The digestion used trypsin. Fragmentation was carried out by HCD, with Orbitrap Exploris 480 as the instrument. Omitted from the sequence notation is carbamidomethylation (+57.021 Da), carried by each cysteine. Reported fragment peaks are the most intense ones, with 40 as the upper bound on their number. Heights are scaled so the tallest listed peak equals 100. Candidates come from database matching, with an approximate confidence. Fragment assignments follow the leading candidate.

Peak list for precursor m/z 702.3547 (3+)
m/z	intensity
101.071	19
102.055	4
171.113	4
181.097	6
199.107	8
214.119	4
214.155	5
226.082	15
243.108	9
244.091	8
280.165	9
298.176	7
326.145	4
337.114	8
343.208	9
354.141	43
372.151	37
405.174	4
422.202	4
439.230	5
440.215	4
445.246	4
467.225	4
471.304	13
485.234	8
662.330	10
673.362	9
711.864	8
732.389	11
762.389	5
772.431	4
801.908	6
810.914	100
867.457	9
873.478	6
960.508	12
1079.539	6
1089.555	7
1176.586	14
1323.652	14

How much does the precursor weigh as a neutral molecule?
Using (m/z − 1.00728) × 3, the mass is 2104.042 Da.

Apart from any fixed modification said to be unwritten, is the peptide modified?
No, none.

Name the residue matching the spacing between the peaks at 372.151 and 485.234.
Gap: 113.083 | Match: leucine or isoleucine (L/I) | Residue mass: 113.084

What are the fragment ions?
y3+ +PAR (343.208), y4+ +K (471.304), y6+ +SD (673.362), y7+ +V (772.431), y8+ +T (873.478), y9+ +S (960.508), y10+ +E (1089.555), y11+ +S (1176.586), y12+ +F (1323.652), y12++ (662.330), y13++ +V (711.864), y14++ +T (762.389), y15++ +P (810.914), y16++ +I (867.457), b2+ +EN (244.091), b3+ +Q (372.151), b4+ +I (485.234), y15-H2O++ (801.908), b2-H2O+ (226.082), b3-H2O+ (354.141), b4-H2O+ (467.225), a1+ (102.055), internal PT-CO (171.113), internal PT-H2O (181.097), internal PT (199.107), internal NQ (243.108), internal PTV-H2O (280.165), internal PTV (298.176), internal PTVF (445.246), imm(Q) (101.071)

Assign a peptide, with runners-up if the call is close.
* ENQIPTVFSESTVSDKPAR: 99%

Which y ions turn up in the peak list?
y3, y4, y6, y7, y8, y9, y10, y11, y12, y13, y14, y15 and y16.

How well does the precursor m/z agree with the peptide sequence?
m/z (calc) = 702.3552; error = -0.7 ppm.